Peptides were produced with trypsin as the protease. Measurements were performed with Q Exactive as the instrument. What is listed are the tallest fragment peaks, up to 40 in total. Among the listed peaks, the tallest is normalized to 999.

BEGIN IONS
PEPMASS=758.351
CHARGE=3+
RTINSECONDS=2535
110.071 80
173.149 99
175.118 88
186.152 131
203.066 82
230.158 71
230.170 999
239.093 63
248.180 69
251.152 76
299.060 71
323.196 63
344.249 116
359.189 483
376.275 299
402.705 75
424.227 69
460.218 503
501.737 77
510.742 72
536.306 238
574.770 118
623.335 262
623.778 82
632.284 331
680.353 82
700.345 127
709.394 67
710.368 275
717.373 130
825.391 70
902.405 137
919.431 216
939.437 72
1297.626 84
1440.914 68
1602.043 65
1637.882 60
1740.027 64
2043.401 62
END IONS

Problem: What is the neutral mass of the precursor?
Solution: First m/z − 1.00728, then × 3: 2272.031 Da.

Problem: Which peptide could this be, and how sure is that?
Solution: [+229.1629]-RDTDSDTQDANDSSC[+57.0215]K[+229.1629] (0.99)

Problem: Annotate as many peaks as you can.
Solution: {"203.066": "internal DS", "230.170": "whole tag", "251.152": "b2++", "359.189": "b4++", "376.275": "y1", "402.705": "b5++", "460.218": "b6++", "501.737": "b7-H2O++", "510.742": "b7++", "536.306": "y2", "574.770": "b8++", "623.335": "y3", "632.284": "b9++", "700.345": "b4-NH3", "710.368": "y4", "717.373": "b4", "825.391": "y5", "902.405": "b6-NH3", "919.431": "b6", "939.437": "y6"}

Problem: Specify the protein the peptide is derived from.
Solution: Disks large-associated protein 4 (DLGAP4, Q9Y2H0), residues 712 to 727.

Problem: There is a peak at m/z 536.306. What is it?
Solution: The peak at m/z 536.306 is assigned to y2, which represents the last 2 residues (CK), charge 1+.

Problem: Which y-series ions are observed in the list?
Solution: y1, y2, y3, y4, y5 and y6.

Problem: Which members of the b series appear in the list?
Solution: b2, b4, b5, b6, b7, b8 and b9.